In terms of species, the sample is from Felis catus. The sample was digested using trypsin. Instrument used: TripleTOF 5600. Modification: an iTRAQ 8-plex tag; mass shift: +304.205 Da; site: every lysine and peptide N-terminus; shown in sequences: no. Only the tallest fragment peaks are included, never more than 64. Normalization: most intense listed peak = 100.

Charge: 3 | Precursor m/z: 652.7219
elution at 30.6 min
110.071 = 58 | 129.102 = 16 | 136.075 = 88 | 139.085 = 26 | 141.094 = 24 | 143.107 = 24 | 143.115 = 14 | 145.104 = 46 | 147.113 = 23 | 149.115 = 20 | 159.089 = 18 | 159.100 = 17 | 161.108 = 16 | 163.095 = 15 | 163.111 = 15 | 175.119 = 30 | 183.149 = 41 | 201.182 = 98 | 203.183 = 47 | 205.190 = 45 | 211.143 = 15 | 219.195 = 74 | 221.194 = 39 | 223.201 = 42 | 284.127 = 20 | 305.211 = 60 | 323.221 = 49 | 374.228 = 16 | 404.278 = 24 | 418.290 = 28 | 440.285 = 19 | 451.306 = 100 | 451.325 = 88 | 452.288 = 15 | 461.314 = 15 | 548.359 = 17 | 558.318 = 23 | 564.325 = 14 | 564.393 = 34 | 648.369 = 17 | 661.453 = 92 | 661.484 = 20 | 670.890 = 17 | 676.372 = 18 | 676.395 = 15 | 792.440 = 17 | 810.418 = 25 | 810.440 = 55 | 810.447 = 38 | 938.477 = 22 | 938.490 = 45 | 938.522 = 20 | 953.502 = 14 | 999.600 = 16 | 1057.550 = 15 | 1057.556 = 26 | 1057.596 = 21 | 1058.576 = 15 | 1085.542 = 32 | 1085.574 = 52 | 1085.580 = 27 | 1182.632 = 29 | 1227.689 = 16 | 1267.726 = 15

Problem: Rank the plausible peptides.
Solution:
1. RFSDQFPLPLK, probability 0.99

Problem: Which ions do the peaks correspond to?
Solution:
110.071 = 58 unassigned | 129.102 = 16 unassigned | 136.075 = 88 unassigned | 139.085 = 26 unassigned | 141.094 = 24 unassigned | 143.107 = 24 unassigned | 143.115 = 14 unassigned | 145.104 = 46 unassigned | 147.113 = 23 unassigned | 149.115 = 20 unassigned | 159.089 = 18 unassigned | 159.100 = 17 unassigned | 161.108 = 16 unassigned | 163.095 = 15 unassigned | 163.111 = 15 unassigned | 175.119 = 30 unassigned | 183.149 = 41 unassigned | 201.182 = 98 unassigned | 203.183 = 47 unassigned | 205.190 = 45 unassigned | 211.143 = 15 unassigned | 219.195 = 74 unassigned | 221.194 = 39 unassigned | 223.201 = 42 unassigned | 284.127 = 20 unassigned | 305.211 = 60 tag ion | 323.221 = 49 unassigned | 374.228 = 16 unassigned | 404.278 = 24 unassigned | 418.290 = 28 unassigned | 440.285 = 19 unassigned | 451.306 = 100 unassigned | 451.325 = 88 y1 | 452.288 = 15 unassigned | 461.314 = 15 b1 | 548.359 = 17 unassigned | 558.318 = 23 unassigned | 564.325 = 14 unassigned | 564.393 = 34 y2 | 648.369 = 17 b8(2+) | 661.453 = 92 y3 | 661.484 = 20 unassigned | 670.890 = 17 unassigned | 676.372 = 18 unassigned | 676.395 = 15 unassigned | 792.440 = 17 b4-H2O | 810.418 = 25 unassigned | 810.440 = 55 b4 | 810.447 = 38 unassigned | 938.477 = 22 unassigned | 938.490 = 45 b5 | 938.522 = 20 unassigned | 953.502 = 14 unassigned | 999.600 = 16 unassigned | 1057.550 = 15 unassigned | 1057.556 = 26 unassigned | 1057.596 = 21 unassigned | 1058.576 = 15 unassigned | 1085.542 = 32 unassigned | 1085.574 = 52 b6 | 1085.580 = 27 unassigned | 1182.632 = 29 b7 | 1227.689 = 16 unassigned | 1267.726 = 15 unassigned

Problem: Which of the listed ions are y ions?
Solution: y1, y2 and y3.

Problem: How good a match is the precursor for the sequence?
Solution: That is an error of -0.8 ppm, since the calculated m/z is 652.7224.